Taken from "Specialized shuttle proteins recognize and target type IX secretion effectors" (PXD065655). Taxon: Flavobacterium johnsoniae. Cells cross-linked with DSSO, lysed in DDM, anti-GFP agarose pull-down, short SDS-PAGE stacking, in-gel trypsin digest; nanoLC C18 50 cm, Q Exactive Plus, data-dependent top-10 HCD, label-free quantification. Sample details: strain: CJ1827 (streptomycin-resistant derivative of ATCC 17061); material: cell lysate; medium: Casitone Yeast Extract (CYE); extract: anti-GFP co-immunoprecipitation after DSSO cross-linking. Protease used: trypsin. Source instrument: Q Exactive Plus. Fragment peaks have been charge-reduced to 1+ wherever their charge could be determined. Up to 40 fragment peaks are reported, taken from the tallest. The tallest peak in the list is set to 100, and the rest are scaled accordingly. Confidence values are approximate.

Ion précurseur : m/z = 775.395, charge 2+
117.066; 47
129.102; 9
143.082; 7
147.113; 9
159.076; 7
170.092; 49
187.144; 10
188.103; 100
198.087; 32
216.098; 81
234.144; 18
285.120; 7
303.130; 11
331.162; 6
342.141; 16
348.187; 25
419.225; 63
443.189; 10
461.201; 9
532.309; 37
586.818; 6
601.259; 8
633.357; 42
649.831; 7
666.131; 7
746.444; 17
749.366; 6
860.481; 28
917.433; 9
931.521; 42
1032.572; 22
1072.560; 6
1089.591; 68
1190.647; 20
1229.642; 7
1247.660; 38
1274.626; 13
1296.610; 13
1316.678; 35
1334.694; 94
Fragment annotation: a1 (117.066); y1-H2O (129.102); y1 (147.113); AS internal (159.076); a2 (188.103); b2-H2O (198.087); b2 (216.098); y2 (234.144); b3-H2O (285.120); b3 (303.130); y3-NH3 (331.162); b4-H2O (342.141); y3 (348.187); y4 (419.225); b5-H2O (443.189); b5 (461.201); y5 (532.309); y12-H2O(2+) (586.818); b7-H2O (601.259); y6 (633.357); y7 (746.444); y8 (860.481); b10 (917.433); y9 (931.521); y10 (1032.572); y11-NH3 (1072.560); y11 (1089.591); y12 (1190.647); y13-H2O (1229.642); y13 (1247.660); y14 (1334.694)
Best hit: (+57.02)-SASGTGTANLTIANSK (prob. 55%); alternatively other (prob. 45%)
Measured neutral mass: 1548.775 Da